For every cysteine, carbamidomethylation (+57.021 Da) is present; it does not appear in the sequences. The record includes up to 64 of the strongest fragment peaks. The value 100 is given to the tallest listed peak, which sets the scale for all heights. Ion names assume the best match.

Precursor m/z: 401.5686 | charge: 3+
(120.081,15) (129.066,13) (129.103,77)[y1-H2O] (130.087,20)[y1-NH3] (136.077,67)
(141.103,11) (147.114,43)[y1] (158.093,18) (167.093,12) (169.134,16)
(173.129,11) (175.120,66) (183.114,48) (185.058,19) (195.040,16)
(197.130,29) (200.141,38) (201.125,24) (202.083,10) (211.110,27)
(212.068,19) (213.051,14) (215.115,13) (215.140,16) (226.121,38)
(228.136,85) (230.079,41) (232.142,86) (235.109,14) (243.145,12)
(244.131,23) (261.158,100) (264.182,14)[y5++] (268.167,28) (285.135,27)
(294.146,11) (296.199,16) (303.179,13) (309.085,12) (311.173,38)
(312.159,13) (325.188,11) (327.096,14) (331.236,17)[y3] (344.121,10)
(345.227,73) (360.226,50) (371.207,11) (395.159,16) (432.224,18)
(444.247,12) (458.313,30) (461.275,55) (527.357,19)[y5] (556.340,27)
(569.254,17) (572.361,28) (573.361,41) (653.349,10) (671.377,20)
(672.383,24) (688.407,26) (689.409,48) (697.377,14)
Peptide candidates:
1) KMVESTPVAIK	90%
Mods: none; Molecular formula: C53H95N13O16S; Calculated monoisotopic mass: 1201.6740 Da; Matched intensity: 10%; Cleavages seen: 3 of 10; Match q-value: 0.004; Measured neutral mass: 1201.684 Da

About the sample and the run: Digestion of the proteins employed trypsin. Instrument and fragmentation method: Orbitrap Fusion Lumos, HCD.